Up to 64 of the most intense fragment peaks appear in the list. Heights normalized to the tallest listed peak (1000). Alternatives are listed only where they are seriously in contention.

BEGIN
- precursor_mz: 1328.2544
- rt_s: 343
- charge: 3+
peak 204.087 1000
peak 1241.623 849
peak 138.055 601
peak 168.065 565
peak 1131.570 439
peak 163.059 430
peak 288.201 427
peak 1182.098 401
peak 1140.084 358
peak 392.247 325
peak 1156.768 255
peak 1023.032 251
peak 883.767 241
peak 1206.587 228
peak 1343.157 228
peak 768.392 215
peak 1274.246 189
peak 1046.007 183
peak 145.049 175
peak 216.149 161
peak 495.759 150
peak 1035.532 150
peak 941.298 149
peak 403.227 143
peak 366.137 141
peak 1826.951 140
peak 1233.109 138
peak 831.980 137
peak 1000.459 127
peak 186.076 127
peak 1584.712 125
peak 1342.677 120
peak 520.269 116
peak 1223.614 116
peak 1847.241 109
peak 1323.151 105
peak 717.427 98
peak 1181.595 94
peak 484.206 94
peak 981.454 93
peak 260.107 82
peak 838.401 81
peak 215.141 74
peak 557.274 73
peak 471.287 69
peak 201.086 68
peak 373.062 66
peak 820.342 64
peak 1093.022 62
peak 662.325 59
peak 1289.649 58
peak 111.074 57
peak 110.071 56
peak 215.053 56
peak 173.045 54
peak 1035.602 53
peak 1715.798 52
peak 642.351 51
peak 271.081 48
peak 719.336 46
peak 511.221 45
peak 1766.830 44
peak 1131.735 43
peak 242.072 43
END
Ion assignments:
- HexNAc, 204.09
- Y1++, 1241.62
- HexNAc fragment, 138.06
- HexNAc-2H2O, 168.07
- y9, 1131.57
- y2, 288.20
- Y0++, 1140.08
- b1, 392.25
- Y2++, 1343.16
- y3, 403.23
- HexHexNAc, 366.14
- HexNAc-H2O, 186.08
- internal-C[Carbamidomethyl]V, 260.11
- b2-H2O, 471.29
- y5, 662.33
- y11, 1289.65
Peptide: [TMTpro]-SPQTN[Glycan:HexNAc2Hex8]GTTGVEQIC[Carbamidomethyl]VDIR at M+1 (90%)
Modified residues: a TMTpro tag on the N-terminus, an N-glycan of composition HexNAc2Hex8 on N5 and carbamidomethylation on C14
Calculated monoisotopic mass: 3980.7361 Da
Intensity explained: 48%
Bonds covered: 6 of 17
From protein: Neuronal membrane glycoprotein M6-b (GPM6B, Q13491)
Position in protein: 173-190
Protein's organism: Homo sapiens

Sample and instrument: The specimen is from Homo sapiens. The sample: run type: fraction series; material: spinal cord tissue; extract: high-pH reversed-phase peptide fraction; fraction: 54. The protease used was trypsin. The spectra come from Orbitrap Astral, and fragmentation was by HCD.